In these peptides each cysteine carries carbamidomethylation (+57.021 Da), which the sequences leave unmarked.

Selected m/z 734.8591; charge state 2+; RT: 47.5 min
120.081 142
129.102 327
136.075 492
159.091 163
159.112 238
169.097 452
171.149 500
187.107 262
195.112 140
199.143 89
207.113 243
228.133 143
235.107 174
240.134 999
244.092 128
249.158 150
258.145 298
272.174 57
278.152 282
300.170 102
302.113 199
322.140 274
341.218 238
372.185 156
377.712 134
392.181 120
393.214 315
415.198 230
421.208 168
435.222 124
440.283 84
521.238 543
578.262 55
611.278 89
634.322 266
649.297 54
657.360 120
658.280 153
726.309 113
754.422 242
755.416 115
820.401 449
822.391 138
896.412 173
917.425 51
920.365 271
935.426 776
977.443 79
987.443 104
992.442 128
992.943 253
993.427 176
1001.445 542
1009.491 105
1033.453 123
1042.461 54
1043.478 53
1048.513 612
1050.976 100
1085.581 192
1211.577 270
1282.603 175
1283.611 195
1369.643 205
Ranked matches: {"VSAYIDWINEKM": 0.99}
Mods: none | Formula: C67H101N15O20S | Theoretical neutral mass: 1467.7068 Da | Precursor error: -2.1 ppm | Share of listed intensity explained: 64% | Bonds covered: 9 of 11 | Organism: Homo sapiens
Fragment matches: b3-H2O = 240.134 | y7 = 935.426 | y8 = 1048.513 | y4 = 521.238 | Imm-Y = 136.075 | b2-H2O = 169.097 | y6 = 820.401 | a4 = 393.214 | b3 = 258.145 | y2 = 278.152 | int SAY = 322.140 | y9 = 1211.577 | y5 = 634.322 | b2 = 187.107 | int AY-CO = 207.113 | a2 = 159.112 | int IDW = 415.198 | y11 = 1369.643 | int DW = 302.113 | y10 13C = 1283.611 | y10 = 1282.603 | int AY = 235.107 | b4 = 421.208 | Imm-W = 159.091 | int NEK = 372.185 | int IN = 228.133 | int NE = 244.092 | int SAYI = 435.222 | int YID = 392.181 | int WI = 300.170 | int WI-CO = 272.174 | int YIDW = 578.262 | y7-H2O = 917.425

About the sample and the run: Organism(s): Homo sapiens. These are HCD spectra.